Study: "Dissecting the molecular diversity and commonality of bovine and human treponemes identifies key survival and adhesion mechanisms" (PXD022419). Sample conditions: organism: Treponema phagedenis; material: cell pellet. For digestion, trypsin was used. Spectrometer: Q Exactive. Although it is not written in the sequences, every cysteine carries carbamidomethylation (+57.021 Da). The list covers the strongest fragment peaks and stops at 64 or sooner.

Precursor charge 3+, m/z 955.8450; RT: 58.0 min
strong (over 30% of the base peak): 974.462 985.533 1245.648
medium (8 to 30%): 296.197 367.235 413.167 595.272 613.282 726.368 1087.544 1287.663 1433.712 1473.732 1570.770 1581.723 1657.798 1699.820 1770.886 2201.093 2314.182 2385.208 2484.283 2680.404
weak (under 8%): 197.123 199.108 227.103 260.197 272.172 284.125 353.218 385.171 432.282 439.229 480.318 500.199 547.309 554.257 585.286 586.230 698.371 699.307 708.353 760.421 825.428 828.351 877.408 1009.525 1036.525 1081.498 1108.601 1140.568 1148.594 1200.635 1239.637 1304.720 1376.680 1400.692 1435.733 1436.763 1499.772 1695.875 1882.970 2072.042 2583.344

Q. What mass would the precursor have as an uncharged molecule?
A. The expression (m/z − 1.00728) × 3 evaluates to 2864.513 Da.

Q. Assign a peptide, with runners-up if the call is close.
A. GKPVVALESTIISHGMPYPQNVDTALK (prob. 99%)

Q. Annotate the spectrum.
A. 1245.648 y11 | 985.533 y9 | 2385.208 y22 | 2484.283 y23 | 1433.712 y13 | 2314.182 y21 | 1657.798 y15 | 296.197 int(PVV) | 2201.093 y20 | 1570.770 y14 | 1770.886 y16 | 2680.404 y25 | 367.235 int(PVVA) | 432.282 y4 | 2072.042 y19 | 2583.344 y24 | 554.257 int(PQNVD) | 547.309 y5 | 760.421 y7 | 1148.594 y10 | 1376.680 y12 | 708.353 y13-H2O++ | 439.229 int(PQNV) | 480.318 int(PVVAL) | 260.197 y2 | 1036.525 y19++

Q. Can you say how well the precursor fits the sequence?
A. The calculated m/z is 955.8441, so the error is +0.9 ppm.

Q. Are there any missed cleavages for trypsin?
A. Zero.

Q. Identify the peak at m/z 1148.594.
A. m/z 1148.594 represents y10, namely the last 10 residues (YPQNVDTALK), charge 1+.